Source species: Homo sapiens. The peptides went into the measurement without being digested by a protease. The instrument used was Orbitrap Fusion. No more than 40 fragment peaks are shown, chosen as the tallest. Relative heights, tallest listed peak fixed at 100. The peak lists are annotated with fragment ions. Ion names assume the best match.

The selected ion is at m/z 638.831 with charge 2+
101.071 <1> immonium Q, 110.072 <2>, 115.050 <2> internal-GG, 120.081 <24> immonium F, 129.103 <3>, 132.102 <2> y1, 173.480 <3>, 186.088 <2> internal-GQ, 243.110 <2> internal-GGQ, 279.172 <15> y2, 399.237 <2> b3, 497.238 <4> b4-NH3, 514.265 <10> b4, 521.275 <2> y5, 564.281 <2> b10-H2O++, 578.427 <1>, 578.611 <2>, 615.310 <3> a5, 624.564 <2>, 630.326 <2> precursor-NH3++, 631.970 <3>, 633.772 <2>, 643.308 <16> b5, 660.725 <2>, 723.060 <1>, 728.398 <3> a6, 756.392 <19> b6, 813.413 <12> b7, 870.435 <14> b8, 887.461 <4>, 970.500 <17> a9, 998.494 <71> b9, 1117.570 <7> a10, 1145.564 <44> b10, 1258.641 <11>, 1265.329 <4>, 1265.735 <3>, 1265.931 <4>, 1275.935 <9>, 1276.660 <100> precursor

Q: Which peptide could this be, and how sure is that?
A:
- RLEDELGGQFL, confident

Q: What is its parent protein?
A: Vacuolar protein sorting-associated protein 16 homolog (VPS16, Q9H269), residues 682 to 692.

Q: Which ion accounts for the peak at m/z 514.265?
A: m/z 514.265 = b4; the first 4 residues (RLED), charge 1+.